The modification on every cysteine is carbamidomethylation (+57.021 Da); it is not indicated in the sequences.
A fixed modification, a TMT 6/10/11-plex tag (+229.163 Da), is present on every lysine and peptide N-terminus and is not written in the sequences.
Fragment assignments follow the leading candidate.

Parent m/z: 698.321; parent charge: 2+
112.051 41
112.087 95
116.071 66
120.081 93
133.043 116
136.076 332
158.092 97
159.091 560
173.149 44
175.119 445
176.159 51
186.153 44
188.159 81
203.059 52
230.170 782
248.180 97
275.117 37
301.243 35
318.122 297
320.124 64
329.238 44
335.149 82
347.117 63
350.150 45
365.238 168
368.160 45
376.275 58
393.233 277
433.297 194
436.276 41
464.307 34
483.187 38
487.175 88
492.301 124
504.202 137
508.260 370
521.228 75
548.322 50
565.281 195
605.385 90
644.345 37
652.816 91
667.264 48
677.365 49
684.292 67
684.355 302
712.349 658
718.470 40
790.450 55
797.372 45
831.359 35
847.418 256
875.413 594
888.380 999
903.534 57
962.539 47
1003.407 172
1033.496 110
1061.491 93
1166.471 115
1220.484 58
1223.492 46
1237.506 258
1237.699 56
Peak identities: 112.087 is imm. R-NH3 | 120.081 is imm. F | 133.043 is imm. C(cam) | 136.076 is imm. Y | 158.092 is y1-NH3 | 159.091 is imm. W | 175.119 is y1 | 230.170 is intact tag | 318.122 is y2-NH3 | 320.124 is int DGF | 335.149 is y2 | 347.117 is int WC | 350.150 is int YW | 365.238 is a1 | 368.160 is int GFY | 393.233 is b1 | 483.187 is int DGFY | 504.202 is y3-NH3 | 508.260 is b2 | 521.228 is y3 | 565.281 is b3 | 667.264 is y4-NH3 | 684.292 is y4 | 684.355 is a4 | 712.349 is b4 | 831.359 is y5 | 847.418 is a5 | 875.413 is b5 | 888.380 is y6 | 1003.407 is y7 | 1033.496 is a6 | 1061.491 is b6
Best match: YDGFYWCR (secure)
Calculated mass: 1394.6280 Da | Intensity explained: 78% | Protein match: Response regulator protein GraR (graR, Q932F1) | Location: 57-64 | Organism: Staphylococcus aureus | Precursor neutral mass: 1394.627 Da

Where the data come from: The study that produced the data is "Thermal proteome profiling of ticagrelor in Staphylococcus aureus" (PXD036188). Taxon: Staphylococcus aureus. Experimental condition: tmt mix: ticagrelor doses and temperatures (2D thermal proteome profiling). Cleavage enzyme: trypsin. Instrument for these spectra: Q Exactive.